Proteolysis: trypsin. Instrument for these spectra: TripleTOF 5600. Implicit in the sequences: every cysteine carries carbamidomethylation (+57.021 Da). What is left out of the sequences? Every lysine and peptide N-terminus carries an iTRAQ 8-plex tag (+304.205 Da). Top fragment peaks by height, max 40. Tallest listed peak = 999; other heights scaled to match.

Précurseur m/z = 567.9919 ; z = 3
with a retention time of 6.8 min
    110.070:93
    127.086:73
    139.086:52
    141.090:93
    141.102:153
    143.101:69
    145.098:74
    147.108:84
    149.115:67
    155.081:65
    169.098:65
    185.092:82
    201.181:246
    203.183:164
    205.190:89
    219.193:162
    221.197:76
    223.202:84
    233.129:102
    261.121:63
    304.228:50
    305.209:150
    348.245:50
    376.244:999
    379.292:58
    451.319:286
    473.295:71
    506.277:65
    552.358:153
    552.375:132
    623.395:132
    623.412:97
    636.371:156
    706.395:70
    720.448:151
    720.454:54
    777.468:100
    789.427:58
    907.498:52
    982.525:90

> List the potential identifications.
APYSTTGPATK
ID confidence: 99%

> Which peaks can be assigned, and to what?
mz,ion
451.319,y1 +K
552.358,y2 +T
623.395,y3 +A
720.454,y4 +P
777.468,y5 +G
376.244,b1 +A
473.295,b2 +P
348.245,a1
127.086,int GP-CO
155.081,int GP
261.121,int PY
305.209,whole tag

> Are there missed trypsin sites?
The peptide contains none.

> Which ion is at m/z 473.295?
At m/z 473.295 the ion is b2, which denotes the first 2 residues (AP), charge 1+.

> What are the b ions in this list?
b1 and b2.

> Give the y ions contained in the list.
y1, y2, y3, y4 and y5.